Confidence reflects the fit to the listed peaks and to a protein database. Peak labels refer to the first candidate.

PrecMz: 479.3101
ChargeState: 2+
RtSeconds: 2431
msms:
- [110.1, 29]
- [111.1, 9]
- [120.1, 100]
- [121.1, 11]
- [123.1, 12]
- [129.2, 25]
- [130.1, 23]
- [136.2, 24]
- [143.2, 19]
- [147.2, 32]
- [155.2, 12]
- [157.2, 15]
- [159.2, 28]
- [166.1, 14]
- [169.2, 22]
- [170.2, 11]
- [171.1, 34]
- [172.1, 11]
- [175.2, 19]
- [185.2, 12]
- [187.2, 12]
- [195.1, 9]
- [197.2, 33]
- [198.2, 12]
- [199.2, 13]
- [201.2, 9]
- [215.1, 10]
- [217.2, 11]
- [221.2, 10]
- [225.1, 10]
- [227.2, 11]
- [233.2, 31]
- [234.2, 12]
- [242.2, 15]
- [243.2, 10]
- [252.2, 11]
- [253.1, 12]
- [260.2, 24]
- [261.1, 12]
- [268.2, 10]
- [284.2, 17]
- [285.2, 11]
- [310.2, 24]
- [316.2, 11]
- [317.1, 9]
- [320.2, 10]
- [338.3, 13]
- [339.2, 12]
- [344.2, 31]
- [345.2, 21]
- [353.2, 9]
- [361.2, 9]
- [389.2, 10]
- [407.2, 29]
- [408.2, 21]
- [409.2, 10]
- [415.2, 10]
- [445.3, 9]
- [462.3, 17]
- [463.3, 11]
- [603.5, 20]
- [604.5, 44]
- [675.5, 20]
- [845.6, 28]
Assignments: 120.1 (imm(F)) | 129.2 (y1-18) | 143.2 (a2) | 147.2 (y1) | 171.1 (b2) | 242.2 (y2-18) | 260.2 (y2) | 284.2 (b3) | 407.2 (y3) | 603.5 (y5)
ID: IGLAPVFLK
Reliability: 99%
Mods: none
Theoretical neutral mass: 956.6059 Da
Backbone bonds with an ion: 6 of 8
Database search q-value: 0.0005
Protein's organism: Apis mellifera
Residues the ladder does not order: I1-G2, P5-V6

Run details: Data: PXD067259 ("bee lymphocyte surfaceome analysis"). The sample was taken from Apis mellifera. Sample details: material: hemocytes; extract: cell-surface tryptic shaving peptides. Proteolysis: trypsin. Acquisition: HCD on Orbitrap Exploris 240. The fragment scans are low resolution (about ±0.5 m/z).